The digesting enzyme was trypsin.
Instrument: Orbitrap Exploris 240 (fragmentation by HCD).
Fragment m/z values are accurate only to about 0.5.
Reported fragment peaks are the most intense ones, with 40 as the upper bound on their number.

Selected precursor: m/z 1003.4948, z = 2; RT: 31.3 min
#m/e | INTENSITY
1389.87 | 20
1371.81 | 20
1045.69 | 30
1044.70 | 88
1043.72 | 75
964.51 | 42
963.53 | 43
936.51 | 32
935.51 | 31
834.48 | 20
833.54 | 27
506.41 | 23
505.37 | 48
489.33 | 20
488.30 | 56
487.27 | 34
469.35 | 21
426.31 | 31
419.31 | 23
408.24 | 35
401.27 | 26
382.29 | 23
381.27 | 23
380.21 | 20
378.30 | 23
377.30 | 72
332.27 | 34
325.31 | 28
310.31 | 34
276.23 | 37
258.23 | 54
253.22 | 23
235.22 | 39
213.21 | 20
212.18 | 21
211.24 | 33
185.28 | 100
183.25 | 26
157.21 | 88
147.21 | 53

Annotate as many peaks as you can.
y1 +K (147.21); y2 +E (276.23); y3 +T (377.30); y4 +Q (505.37); y7 +NTI (833.54); y9 +PI (1043.72); b2 +AL (185.28); b3 +F (332.27); b4 +S (419.31); b8 (963.53); y2-H2O (258.23); y4-NH3 (488.30); b4-H2O (401.27); b12-NH3 (1371.81); a2 (157.21); y3 iso1 (378.30); y4-NH3 iso1 (489.33)

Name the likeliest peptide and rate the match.
ALFSYEDHPINTIQTEK
Certainty: secure, 99%
Other candidates: -

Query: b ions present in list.
b2, b3, b4 and b8.

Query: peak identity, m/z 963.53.
m/z 963.53: b8, the first 8 residues (ALFSYEDH), charge 1+.